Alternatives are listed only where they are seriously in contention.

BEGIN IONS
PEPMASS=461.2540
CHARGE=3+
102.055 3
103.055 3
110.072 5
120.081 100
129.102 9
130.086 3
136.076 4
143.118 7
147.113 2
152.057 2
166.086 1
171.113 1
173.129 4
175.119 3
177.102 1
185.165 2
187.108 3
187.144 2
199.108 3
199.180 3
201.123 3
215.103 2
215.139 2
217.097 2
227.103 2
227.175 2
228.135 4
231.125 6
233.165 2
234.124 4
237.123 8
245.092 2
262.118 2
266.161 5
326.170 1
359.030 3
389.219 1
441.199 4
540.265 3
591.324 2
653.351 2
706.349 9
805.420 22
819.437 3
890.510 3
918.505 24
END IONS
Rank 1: KHPEVDVLINFA (99%)
PTMs: none | Elemental formula: C64H100N16O18 | Precursor mass error: +0.0 ppm | Matched intensity: 76% | Bonds covered: 6 of 11 | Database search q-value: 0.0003 | Organism: Mus musculus
Annotated peaks:
y2 +FA 237.123
b2 +KH 266.161
b5 +PEV 591.324
b6 +D 706.349
b7 +V 805.420
b8 +L 918.505
a8 890.510
internal-VD-CO 187.108
internal-PE-CO 199.108
internal-LI-CO 199.180
internal-VD 215.103
internal-PE 227.103
internal-LI 227.175
internal-IN 228.135
internal-NF-CO 234.124
internal-NF 262.118
internal-PEV 326.170
internal-PEVD 441.199
internal-PEVDV 540.265
internal-PEVDVL 653.351
imm. E 102.055
imm. H 110.072
imm. F 120.081

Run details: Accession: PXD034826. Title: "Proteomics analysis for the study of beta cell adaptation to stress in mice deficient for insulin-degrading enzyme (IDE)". This sample is of Mus musculus origin. Experimental condition: strain: NOD; material: pancreatic islets. Proteins were cut into peptides with trypsin. Spectrometer: timsTOF. Peaks come from MaxQuant's processed lists, in which most multiply charged fragments are given as 1+.